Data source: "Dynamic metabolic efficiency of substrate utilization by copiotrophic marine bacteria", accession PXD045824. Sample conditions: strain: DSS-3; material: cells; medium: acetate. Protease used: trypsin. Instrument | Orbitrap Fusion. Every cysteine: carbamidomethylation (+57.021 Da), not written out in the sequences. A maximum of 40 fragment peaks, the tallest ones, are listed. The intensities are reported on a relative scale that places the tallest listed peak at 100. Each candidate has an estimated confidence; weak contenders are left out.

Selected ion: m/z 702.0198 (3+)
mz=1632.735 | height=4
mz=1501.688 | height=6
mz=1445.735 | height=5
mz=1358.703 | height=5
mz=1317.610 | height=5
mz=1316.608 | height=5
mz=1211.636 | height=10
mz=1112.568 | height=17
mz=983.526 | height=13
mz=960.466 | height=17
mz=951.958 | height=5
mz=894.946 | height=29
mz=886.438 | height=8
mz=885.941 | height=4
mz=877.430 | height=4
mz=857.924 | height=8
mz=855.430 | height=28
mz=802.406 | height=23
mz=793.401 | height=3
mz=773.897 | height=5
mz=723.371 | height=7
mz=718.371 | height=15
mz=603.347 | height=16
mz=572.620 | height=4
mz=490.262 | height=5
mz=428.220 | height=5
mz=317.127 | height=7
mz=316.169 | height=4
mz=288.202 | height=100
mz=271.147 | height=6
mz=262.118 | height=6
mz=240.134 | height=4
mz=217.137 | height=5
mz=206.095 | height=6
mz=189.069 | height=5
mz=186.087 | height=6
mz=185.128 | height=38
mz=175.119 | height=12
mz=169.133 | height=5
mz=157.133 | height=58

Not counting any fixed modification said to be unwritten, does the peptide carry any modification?
The answer is no.

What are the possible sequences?
1. ALMGQGTSFVEKHDLSDLR: 0.99

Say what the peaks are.
ion	m/z
a2	157.13
y1	175.12
b2	185.13
internal-GQ	186.09
internal-MG	189.07
y2	288.20
b3	316.17
internal-MGQ	317.13
y7++	428.22
y4	490.26
y5	603.35
y6	718.37
y12++	723.37
y13++	773.90
y14-H2O++	793.40
y14++	802.41
y7	855.43
y15-NH3++	857.92
y16-H2O++	885.94
y16-NH3++	886.44
y16++	894.95
y17-NH3++	951.96
y17++	960.47
y8	983.53
y9	1112.57
y10	1211.64
y11	1358.70
y12	1445.74

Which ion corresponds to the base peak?
Ion: y2. m/z: 288.202. Corresponds to the last 2 residues (LR), charge 1+.

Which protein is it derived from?
Acetyl-coenzyme A synthetase (acs, Q5LSF5, Ruegeria pomeroyi), residues 367 to 385.

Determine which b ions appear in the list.
b2 and b3.